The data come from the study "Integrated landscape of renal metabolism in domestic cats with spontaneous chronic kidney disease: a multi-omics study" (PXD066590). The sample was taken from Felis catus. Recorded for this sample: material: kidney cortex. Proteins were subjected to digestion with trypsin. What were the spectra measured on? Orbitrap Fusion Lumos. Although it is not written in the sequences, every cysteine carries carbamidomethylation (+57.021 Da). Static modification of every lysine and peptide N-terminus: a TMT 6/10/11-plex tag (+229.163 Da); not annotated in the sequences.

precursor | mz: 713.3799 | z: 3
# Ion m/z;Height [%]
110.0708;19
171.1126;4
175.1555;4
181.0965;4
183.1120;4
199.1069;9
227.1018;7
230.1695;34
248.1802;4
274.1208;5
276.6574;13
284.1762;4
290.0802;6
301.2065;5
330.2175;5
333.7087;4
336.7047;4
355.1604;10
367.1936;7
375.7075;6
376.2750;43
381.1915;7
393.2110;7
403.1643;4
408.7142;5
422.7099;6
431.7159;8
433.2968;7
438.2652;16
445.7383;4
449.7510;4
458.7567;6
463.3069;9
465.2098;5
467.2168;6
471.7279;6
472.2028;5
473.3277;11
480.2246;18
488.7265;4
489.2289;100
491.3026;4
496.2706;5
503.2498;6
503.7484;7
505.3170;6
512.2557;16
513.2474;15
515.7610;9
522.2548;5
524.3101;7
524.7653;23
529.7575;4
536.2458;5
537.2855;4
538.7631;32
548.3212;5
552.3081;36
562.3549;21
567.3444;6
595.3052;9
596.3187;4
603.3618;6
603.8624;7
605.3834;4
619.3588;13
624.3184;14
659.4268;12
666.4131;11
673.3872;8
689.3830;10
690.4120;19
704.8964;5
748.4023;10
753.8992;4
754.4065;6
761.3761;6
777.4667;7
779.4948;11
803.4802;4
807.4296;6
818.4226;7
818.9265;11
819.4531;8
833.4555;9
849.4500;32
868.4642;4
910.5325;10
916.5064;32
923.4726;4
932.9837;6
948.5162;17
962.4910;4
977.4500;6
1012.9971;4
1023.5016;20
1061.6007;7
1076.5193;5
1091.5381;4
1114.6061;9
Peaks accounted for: 376.2750 is y(1) +K, 433.2968 is y(2) +G, 548.3212 is y(3) +D, 833.4555 is y(6) +GEV, 962.4910 is y(7) +E, 1091.5381 is y(8) +E, 567.3444 is b(3) +SHL, 284.1762 is b(3)^2, 666.4131 is b(4) +V, 333.7087 is b(4)^2, 779.4948 is b(5) +I, 910.5325 is b(6) +M, 408.7142 is y(6)-NH3^2, 110.0708 is Imm-H, 230.1695 is intact tag
Best match: SHLVIMHEEGEVDGK
Chance of being right: 85%
Modified residues: only the fixed ones
Calculated mass: 2137.1243 Da
Bonds covered: 10 of 14
From protein: Vinculin (A0ABI7ZZK2)
Position in protein: 21-35
Species: Felis catus
Neutral mass: 2137.118 Da